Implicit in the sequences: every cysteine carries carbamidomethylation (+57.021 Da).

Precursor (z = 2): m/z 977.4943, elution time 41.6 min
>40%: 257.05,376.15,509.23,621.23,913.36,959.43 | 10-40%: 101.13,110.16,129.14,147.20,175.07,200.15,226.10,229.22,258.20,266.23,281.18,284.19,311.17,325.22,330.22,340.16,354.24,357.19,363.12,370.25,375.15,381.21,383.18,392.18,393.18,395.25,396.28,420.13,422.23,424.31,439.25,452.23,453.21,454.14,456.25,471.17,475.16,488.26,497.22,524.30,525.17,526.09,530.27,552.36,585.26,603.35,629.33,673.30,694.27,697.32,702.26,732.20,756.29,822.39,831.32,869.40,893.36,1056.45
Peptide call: GAQLTVEQAYAGAGQPQHK
ID confidence: 99%
Could also be: -
PTMs: none | Precursor mass error: +1.8 ppm | Share of listed intensity explained: 35% | Order not shown by the fragments: G1-A2, V6-A9, G12-A13, G14-Q15, P16-Q17
Assignments:
Imm-H	110.16
b2 or y1-H2O	129.14
y1	147.20
b3	257.05
y2	284.19
b4	370.25
b5-H2O	453.21
b5	471.17
y4	509.23
b6-H2O	552.36
y6	694.27
y8	822.39
y9	893.36
y17 2+	913.36
y10	1056.45

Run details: The sample was obtained from Salmonella phage SPN3US. Sample details: material: cells; medium: M9CA medium with glucose. The proteins were cleaved with trypsin. The spectra were recorded on Orbitrap Fusion Lumos. MS2 resolution: low (0.5 m/z tolerance).